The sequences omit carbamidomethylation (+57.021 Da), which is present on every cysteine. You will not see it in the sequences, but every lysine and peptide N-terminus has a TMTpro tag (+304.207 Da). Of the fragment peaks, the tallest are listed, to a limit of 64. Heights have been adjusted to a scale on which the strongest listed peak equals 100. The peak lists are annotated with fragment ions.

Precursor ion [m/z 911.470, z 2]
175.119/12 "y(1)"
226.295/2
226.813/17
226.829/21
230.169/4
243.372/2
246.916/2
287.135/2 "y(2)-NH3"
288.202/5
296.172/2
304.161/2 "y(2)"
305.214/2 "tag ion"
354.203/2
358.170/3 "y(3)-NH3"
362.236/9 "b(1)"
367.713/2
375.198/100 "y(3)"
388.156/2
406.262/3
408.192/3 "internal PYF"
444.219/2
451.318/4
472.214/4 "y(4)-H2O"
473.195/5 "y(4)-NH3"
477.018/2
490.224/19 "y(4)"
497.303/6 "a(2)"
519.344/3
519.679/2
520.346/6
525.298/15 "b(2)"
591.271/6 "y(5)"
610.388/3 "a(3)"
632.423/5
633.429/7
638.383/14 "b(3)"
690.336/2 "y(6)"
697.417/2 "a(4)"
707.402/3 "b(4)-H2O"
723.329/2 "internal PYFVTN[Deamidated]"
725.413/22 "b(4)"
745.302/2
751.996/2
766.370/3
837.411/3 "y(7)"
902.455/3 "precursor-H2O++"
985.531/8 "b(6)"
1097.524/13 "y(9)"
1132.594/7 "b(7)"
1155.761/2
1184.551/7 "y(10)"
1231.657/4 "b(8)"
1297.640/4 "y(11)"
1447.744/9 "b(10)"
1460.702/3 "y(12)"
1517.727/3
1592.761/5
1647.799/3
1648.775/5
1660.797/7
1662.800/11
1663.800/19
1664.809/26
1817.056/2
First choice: GYLSPYFVTN[Deamidated]AER (prob. 99%)
PTMs: deamidation on N10
Chemical formula: C78[13C]7H125N17[15N]2O25
Calculated mass: 1820.9270 Da
Matched intensity: 62%
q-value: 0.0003
Species: Bdellovibrio bacteriovorus
Precursor neutral mass: 1820.925 Da

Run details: Protein digestion was performed with trypsin. Instrument = Orbitrap Fusion Lumos.